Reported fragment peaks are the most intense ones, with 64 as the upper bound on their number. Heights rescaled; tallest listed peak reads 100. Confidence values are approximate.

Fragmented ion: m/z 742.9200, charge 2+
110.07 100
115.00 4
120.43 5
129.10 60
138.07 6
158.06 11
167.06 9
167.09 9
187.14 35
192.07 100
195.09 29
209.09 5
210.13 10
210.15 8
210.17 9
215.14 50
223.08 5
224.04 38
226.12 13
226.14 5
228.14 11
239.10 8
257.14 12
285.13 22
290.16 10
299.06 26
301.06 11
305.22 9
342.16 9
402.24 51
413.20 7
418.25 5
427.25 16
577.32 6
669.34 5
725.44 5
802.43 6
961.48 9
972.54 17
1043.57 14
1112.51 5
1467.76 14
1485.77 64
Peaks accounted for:
y4 402.24
y8 802.43
y10 +GL 972.54
y11 +A 1043.57
b2 +TL 215.14
y1-H2O 129.10
y12-H2O²⁺ 577.32
a2 187.14
Plausible peptides:
  TLVQAGLAESLPGTK (fairly confident, 90%)
Molecular formula: C65H113N17O22
Calculated mass: 1483.8246 Da
Precursor error: +0.6 ppm
Intensity explained: 28%
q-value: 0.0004
Organism: Bacillus subtilis

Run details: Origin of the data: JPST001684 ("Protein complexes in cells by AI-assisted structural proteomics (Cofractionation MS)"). The analysed material came from Bacillus subtilis subsp. subtilis str. 168. Conditions of this sample: strain: 168. The digesting enzyme was trypsin. MS/MS acquired on Q Exactive.